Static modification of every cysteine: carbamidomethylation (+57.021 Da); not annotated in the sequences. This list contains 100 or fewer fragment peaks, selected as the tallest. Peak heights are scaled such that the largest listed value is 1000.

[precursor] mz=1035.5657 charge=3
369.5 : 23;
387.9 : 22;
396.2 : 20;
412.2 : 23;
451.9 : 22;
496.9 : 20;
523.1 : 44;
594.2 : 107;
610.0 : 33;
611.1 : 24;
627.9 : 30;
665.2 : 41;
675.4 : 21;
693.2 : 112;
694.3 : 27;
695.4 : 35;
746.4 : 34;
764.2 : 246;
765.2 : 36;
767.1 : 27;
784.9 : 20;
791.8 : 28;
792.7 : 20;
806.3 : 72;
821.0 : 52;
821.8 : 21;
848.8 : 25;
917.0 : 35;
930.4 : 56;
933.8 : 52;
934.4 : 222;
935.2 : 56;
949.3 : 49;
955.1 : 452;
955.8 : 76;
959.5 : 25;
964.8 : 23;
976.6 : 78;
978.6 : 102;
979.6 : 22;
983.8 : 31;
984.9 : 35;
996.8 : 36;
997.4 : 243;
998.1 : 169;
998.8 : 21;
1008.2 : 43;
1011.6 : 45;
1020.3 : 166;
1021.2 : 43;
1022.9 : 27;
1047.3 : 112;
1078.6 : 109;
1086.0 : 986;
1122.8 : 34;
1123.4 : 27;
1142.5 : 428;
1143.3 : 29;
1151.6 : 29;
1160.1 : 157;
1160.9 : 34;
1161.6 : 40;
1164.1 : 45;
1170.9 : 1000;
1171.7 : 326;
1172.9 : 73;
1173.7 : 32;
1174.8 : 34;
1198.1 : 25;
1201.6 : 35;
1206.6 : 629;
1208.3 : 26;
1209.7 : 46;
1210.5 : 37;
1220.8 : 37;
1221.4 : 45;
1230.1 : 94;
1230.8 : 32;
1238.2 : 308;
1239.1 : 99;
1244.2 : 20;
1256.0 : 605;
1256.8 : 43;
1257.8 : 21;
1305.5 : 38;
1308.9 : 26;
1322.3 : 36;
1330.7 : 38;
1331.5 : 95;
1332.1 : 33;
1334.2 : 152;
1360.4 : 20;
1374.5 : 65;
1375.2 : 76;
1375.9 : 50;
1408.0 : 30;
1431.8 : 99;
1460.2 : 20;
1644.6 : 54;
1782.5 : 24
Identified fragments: [(594.2, "b7"), (693.2, "b8"), (694.3, "b8 13C"), (764.2, "b9"), (765.2, "b9 13C"), (930.4, "y16++"), (934.4, "b11"), (955.1, "y27+++"), (978.6, "y28+++"), (1020.3, "y18-H2O++"), (1047.3, "b12"), (1086.0, "y19++"), (1142.5, "y20++"), (1160.1, "b24-NH3++ or b24-H2O++"), (1170.9, "y21++"), (1206.6, "y22++"), (1256.0, "y23++"), (1305.5, "y24++"), (1334.2, "y25++ or b27++"), (1431.8, "y27++"), (1644.6, "y14")]
Peptide: VAAPVGVVAGIIPTTNPTSTTIFKAM[Oxidation]ICMK (confidence 50%) / VAAPVGVVAGIIPTTNPTSTTIFKAMICM[Oxidation]K (confidence 40%)
Too few site-determining ions to place the modification firmly.
Protein: Aldehyde-alcohol dehydrogenase (C8U37_1337, A0A2T5I843)
Taxon: Trichococcus patagoniensis
Observed mass: 3103.675 Da

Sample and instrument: Sample origin: Trichococcus patagoniensis. The sample: strain: DSM 18806T; material: cells; treatment: growth at 30 °C; extract: French press lysate, in-gel tryptic digest; fraction: gel slice a. Proteins were proteolysed with trypsin. Which instrument and fragmentation? LTQ Orbitrap and CID. Expect fragment mass errors of up to 0.5 m/z.